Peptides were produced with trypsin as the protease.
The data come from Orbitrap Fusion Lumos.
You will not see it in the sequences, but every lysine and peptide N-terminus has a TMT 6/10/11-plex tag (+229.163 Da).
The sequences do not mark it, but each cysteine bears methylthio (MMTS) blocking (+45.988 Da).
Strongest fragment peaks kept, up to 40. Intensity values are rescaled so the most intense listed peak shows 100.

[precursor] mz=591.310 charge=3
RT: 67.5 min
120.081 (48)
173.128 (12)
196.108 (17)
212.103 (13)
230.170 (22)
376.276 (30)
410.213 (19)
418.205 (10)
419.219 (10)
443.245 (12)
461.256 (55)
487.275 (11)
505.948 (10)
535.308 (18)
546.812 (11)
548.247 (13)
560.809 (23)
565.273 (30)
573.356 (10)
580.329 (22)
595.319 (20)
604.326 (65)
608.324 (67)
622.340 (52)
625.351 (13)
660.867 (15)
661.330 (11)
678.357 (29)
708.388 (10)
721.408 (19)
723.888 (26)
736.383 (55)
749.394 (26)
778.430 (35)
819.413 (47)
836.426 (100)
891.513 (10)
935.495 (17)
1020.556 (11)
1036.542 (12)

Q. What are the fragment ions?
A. 418.205: y3 +REN; 565.273: y4 +F; 678.357: y5 +L; 749.394: y6 +A; 836.426: y7 +S; 935.495: y8 +V; 1036.542: y9 +T; 461.256: b3 +GSS; 608.324: b4 +F; 736.383: b5 +Q; 548.247: y4-NH3; 661.330: y5-NH3; 443.245: b3-H2O; 819.413: b6-H2O; 580.329: a4; 708.388: a5; 120.081: Imm-F; 230.170: tag ion

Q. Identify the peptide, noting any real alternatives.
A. GSSFQTVSALFREN
Posterior probability: 99%

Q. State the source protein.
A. Myosin-2 (Myh2, G3UW82), residues 648 to 661; number of other genes with the same peptide: 4.

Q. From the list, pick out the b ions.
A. b3, b4 and b5.